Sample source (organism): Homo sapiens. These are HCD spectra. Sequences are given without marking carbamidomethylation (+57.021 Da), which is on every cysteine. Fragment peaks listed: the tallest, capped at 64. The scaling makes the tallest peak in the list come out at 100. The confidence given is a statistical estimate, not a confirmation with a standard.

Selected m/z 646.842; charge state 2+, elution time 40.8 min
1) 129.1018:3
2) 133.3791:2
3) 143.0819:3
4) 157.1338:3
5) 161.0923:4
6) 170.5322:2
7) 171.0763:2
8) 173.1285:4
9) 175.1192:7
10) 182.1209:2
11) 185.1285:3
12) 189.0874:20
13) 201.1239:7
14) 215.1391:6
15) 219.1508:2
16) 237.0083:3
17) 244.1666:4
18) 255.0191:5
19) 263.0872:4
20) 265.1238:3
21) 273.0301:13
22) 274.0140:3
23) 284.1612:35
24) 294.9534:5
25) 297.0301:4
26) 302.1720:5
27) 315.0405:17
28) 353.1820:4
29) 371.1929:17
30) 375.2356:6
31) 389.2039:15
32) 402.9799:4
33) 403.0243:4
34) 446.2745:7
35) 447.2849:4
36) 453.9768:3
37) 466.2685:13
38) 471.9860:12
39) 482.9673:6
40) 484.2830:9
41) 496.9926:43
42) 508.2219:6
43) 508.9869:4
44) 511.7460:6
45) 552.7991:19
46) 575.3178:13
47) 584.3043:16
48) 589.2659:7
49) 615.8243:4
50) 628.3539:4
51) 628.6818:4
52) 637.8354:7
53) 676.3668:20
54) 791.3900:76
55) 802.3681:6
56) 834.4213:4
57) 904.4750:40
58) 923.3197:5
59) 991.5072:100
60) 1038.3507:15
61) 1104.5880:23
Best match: TSISIDTEASIR
Chance of being right: 0.99
Chemical formula: C53H93N15O22
Monoisotopic mass: 1291.6620 Da
Matched intensity: 61%
Fragment matches:
161.09  a2
171.08  b2-H2O
173.13  SI-CO internal
175.12  y1
189.09  b2
201.12  SI internal
284.16  b3-H2O
302.17  b3
371.19  b4-H2O
375.24  y3
389.20  b4
446.27  y4
552.80  y10(2+)
575.32  y5
637.84  precursor-H2O(2+)
676.37  y6
791.39  y7
904.48  y8
991.51  y9
1104.59  y10